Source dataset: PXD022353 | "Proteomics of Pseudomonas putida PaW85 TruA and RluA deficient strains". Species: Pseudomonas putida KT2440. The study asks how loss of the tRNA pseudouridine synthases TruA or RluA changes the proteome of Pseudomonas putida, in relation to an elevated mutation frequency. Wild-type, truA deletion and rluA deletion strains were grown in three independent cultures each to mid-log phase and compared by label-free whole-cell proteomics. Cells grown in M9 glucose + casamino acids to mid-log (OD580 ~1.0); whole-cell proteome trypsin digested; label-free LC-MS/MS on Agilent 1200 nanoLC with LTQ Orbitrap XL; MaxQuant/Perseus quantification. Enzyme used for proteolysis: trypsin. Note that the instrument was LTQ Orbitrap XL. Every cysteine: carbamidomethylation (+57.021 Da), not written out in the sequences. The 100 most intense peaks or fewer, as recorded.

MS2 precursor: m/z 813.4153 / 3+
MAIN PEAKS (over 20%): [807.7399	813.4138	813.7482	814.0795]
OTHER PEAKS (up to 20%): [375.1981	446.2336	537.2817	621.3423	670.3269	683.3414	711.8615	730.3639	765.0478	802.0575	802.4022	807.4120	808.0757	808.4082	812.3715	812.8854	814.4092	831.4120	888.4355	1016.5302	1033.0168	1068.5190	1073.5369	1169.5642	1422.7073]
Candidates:
  SRVCQVTGKGPVTGNNISHANNK - 0.90
Mods: only the fixed ones
Calculated mass: 2437.2244 Da
Error: -0.2 ppm
Matched intensity: 92%
Cleavages seen: 10 of 22
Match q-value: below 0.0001
Protein match: Large ribosomal subunit protein bL28 (rpmB, Q88C99)
Position in protein: 2-24
Protein's organism: Pseudomonas putida
Observed mass: 2437.224 Da
Ions assigned:
| m/z | ion |
|---|---|
| 375.1981 | y3 |
| 446.2336 | y4 |
| 670.3269 | y6 |
| 1068.5190 | y10 |
| 1169.5642 | y11 |
| 683.3414 | y13²⁺ |
| 1422.7073 | y14 |
| 711.8615 | y14²⁺ |
| 730.3639 | b6 |
| 831.4120 | b7 |
| 888.4355 | b8 |
| 1016.5302 | b9 |
| 537.2817 | b10²⁺ |
| 807.4120 | prec-H2O³⁺ |
| 807.7399 | prec-NH3³⁺ |
| 813.4138 | prec³⁺ |
| 808.0757 | prec-NH3³⁺ 13C |
| 808.4082 | prec-NH3³⁺ 13C2 |
| 813.7482 | prec³⁺ 13C |
| 814.0795 | prec³⁺ 13C2 |
| 814.4092 | prec³⁺ 13C3 |